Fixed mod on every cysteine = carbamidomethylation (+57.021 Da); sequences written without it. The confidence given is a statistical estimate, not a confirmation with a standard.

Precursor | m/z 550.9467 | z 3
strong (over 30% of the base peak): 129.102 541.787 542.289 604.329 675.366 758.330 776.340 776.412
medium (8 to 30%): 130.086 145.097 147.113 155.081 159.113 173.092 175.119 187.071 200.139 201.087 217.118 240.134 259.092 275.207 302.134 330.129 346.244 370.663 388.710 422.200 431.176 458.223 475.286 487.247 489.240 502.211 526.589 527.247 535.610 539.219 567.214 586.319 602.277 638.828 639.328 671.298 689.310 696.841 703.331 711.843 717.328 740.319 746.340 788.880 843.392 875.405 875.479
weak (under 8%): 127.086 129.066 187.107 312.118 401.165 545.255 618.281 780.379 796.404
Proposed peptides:
1. KEEASGSSVTAEEAKK (99%)
Modified residues: none
Elemental formula: C67H115N19O29
Monoisotopic mass: 1649.8108 Da
Precursor error: +4.5 ppm
Source protein: X-ray repair cross-complementing protein 5 (XRCC5, P13010)
Taxon: Homo sapiens
Residues the ladder does not order: K1-A4
Ions assigned:
  776.412 y(7)
  129.102 y(1)-H2O
  675.366 y(6)
  758.330 b(8)-H2O
  776.340 b(8)
  604.329 y(5)
  275.207 y(2)
  346.244 y(3)
  671.298 b(7)-H2O
  689.310 b(7)
  330.129 EEA internal
  475.286 y(4)
  200.139 AK internal
  173.092 TA internal
  147.113 y(1)
  602.277 b(6)
  201.087 EA internal
  145.097 TA-CO internal
  388.710 y(7) 2+
  458.223 b(4)
  302.134 TAE internal
  431.176 TAEE internal
  130.086 y(1)-NH3
  155.081 TA-H2O internal
  875.405 b(9)
  240.134 b(2)-H2O
  259.092 EE internal
  527.247 b(5)-H2O
  875.479 y(8)
  586.319 y(5)-H2O
  159.113 SV-CO internal
  187.107 SV internal
  401.165 AEEA internal
  312.118 EEA-H2O internal
  545.255 b(5)

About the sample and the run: The specimen is from Homo sapiens. Conditions of this sample: clinical group: histologically normal; time: fetal; material: liver; extract: basic reversed-phase peptide fractionation; method: basic reversed-phase fractionation, LTQ Orbitrap Elite; fraction: 23. The fragments were produced by HCD.